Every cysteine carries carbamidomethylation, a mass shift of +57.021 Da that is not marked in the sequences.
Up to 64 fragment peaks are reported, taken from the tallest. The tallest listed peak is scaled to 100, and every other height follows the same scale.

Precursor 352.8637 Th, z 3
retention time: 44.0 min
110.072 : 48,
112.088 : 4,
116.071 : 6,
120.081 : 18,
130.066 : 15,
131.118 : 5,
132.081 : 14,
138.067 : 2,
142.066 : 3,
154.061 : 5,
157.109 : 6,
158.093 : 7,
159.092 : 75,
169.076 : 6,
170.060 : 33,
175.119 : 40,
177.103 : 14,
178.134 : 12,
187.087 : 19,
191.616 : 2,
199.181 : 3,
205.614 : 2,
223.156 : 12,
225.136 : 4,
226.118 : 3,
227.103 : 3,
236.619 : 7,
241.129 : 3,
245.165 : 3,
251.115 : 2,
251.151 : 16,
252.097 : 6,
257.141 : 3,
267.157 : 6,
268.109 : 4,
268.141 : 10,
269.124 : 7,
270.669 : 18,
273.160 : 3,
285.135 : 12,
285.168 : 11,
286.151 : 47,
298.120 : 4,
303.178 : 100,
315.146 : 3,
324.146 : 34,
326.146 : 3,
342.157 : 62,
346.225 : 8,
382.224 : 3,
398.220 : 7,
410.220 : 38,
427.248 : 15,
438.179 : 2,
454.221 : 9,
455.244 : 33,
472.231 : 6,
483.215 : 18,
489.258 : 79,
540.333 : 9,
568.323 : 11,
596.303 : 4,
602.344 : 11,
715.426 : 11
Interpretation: GFHLLWQR
Reliability: 99%
Mods: none | Formula: C51H73N15O10 | Monoisotopic mass: 1055.5665 Da | Mass error: +2.6 ppm | From protein: KICSTOR complex protein kaptin (KPTN, Q9Y664) | Residues: 353-360 | Stretches of unproven order: G1-H3
Annotation: y1 175.12 | y2 303.18 | y3 489.26 | y4 602.34 | y5 715.43 | b3 342.16 | b4 455.24 | b5 568.32 | y1-H2O 157.11 | y1-NH3 158.09 | y2-H2O 285.17 | y2-NH3 286.15 | y3-NH3 472.23 | y3-NH3 2+ 236.62 | b2-H2O 187.09 | b3-H2O 324.15 | a2 177.10 | a4 427.25 | a5 540.33 | internal HL-CO 223.16 | internal HL 251.15 | internal FH-CO 257.14 | internal FH 285.14 | internal WQ 315.15 | internal FHL 398.22 | immonium H 110.07 | immonium R-NH3 112.09 | immonium F 120.08 | immonium W 159.09

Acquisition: The origin of the sample is Homo sapiens. Peptides were fragmented with HCD.